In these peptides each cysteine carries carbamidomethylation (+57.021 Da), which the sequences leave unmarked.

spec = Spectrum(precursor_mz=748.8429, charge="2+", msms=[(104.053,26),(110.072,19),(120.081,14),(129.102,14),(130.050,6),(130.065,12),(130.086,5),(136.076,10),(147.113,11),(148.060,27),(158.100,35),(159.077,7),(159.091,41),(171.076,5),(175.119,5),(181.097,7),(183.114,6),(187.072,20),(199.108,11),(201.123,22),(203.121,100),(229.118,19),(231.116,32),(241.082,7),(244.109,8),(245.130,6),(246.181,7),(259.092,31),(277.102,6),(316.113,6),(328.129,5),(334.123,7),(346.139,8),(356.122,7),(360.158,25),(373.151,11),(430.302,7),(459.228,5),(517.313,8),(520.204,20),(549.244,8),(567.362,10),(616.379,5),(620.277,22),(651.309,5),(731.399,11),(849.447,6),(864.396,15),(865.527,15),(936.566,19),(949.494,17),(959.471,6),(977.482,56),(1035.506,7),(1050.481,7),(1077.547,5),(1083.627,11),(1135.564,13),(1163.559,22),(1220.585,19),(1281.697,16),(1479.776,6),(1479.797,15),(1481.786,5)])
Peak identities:
148.060,y1 +E
277.102,y2 +E
334.123,y3 +G
520.204,y4 +W
549.244,b5
620.277,b6 +A
864.396,b8 +PF
977.482,b9 +I
1163.559,b10 +W
1220.585,b11 +G
130.050,y1-H2O
259.092,y2-H2O
316.113,y3-H2O
959.471,b9-H2O
1135.564,a10
373.151,int WGE
110.072,imm(H)
120.081,imm(F)
159.091,imm(W)
Candidates:
1. (-17.03)-QKGHDAPFIWGEE	99%
PTMs: cyclisation to pyroglutamate on the N-terminus | Formula: C69H93N17O21 | Mass error: -1.3 ppm | Matched intensity: 37% | Cleavages seen: 7 of 12 | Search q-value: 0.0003 | Source protein: Uncharacterized protein (NEMVEDRAFT_v1g114899, A7SE54) | Location: 248-260 | Organism: Nematostella vectensis | Measured neutral mass: 1495.671 Da | Stretches of unproven order: Q1-D5, P7-F8

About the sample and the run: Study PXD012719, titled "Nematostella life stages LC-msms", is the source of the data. Organism: Nematostella vectensis. Digested with trypsin. Instrument = Q Exactive. Fragment peaks have been charge-reduced to 1+ wherever their charge could be determined.